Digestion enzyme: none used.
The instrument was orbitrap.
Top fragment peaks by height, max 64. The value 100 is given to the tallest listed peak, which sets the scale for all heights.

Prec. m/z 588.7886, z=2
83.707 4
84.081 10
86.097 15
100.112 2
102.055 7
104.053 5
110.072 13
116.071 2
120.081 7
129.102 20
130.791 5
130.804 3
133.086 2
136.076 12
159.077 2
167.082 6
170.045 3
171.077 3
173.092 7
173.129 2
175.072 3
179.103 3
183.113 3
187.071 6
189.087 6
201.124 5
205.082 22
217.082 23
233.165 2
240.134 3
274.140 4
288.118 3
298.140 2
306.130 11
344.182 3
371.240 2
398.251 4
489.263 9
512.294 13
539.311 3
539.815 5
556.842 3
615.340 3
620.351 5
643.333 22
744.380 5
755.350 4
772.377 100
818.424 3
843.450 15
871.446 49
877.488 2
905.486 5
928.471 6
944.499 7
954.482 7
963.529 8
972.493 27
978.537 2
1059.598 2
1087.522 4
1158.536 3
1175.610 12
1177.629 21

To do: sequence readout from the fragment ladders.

The uncharged mass of the precursor at m/z 588.7886 (2+) is 1175.563 Da.

b series, reading in from the N-terminus, initial value a proton (1.007):
b? 398.251: +397.244 = a gap of unknown composition
b? 512.294: +114.043 = N
b? 643.333: +131.039 = M
b? 772.377: +129.044 = E
b? 871.446: +99.069 = V
b? 972.493: +101.047 = T
b? 1087.522: +115.029 = D
From the end of the b ladder to the whole peptide (MH+, less water): 71.04 = A

These singly charged ions give only part of the sequence: (397.244 Da)NMEVTDA.

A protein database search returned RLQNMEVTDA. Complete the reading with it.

Gap 397.244 -> RLQ (397.244)
Total: 1175.560 Da calculated, 1175.563 Da from the precursor.

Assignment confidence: very strong
Matched peaks: 772.377 -> b6, 871.446 -> b7, 972.493 -> b8, 217.082 -> internal-TD, 205.082 -> y2, 643.333 -> b5, 843.450 -> a7, 86.097 -> immonium L/I, 512.294 -> b4, 306.130 -> y3, 944.499 -> a8, 102.055 -> immonium E, 954.482 -> b8-18, 189.087 -> internal-TD-28, 187.071 -> y2-18, 744.380 -> a6, 201.124 -> internal-VT, 104.053 -> immonium M, 398.251 -> b3, 755.350 -> b6-17, 1087.522 -> b9, 183.113 -> internal-VT-18, 615.340 -> a5, 288.118 -> y3-18, 173.129 -> internal-VT-28